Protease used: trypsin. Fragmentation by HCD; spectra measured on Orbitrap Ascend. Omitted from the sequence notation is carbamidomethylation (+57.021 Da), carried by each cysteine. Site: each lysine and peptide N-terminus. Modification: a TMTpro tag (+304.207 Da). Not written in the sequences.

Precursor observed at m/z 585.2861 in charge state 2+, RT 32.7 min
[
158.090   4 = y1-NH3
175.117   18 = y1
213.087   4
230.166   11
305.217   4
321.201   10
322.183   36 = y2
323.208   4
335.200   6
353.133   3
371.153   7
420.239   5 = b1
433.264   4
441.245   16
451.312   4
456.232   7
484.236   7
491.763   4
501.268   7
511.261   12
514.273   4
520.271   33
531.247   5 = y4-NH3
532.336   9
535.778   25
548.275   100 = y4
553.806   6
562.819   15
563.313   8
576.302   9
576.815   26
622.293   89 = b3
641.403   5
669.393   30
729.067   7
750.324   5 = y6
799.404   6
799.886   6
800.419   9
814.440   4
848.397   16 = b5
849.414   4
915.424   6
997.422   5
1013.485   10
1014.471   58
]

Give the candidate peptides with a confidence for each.
DSDPEFR
Probability: 0.85

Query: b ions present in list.
b1, b3 and b5.

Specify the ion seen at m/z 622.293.
That peak, m/z 622.293, is b3: the first 3 residues (DSD), charge 1+.

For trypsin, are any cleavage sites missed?
None present.

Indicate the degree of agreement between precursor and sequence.
The mass error is -9.3 ppm, as the calculated m/z is 585.2915.